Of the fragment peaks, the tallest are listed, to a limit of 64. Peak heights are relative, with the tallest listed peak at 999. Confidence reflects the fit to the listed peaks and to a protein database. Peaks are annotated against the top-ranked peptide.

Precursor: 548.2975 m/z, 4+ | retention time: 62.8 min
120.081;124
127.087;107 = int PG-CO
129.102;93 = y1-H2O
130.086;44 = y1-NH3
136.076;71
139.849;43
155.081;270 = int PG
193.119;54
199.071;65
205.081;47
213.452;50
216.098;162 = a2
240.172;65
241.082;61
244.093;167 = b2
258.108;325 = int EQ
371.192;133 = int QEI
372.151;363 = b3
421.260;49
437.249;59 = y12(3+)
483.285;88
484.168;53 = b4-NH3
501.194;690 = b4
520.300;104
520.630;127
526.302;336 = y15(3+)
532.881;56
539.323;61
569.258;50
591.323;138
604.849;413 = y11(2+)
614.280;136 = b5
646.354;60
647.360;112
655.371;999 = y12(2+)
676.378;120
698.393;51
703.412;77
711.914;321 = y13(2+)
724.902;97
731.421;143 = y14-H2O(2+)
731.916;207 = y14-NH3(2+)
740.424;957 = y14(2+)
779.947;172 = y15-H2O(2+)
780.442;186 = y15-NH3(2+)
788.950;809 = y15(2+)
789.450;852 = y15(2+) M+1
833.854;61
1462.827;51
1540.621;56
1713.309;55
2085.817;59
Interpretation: (cam)-GEQEIPGLTDGNVPRRLGPK
ID confidence: doubtful, 35%
Precursor neutral mass: 2189.161 Da

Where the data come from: The sample comes from Trichoplusia ni. Sample conditions: strain: High Five cells; material: purified recombinant human UBR4/KCMF1/CALM1 complex with copurified insect proteins; extract: HisTrap affinity and size-exclusion purification. The digestion used trypsin. MS instrument: Orbitrap Exploris 480 | fragmentation: HCD.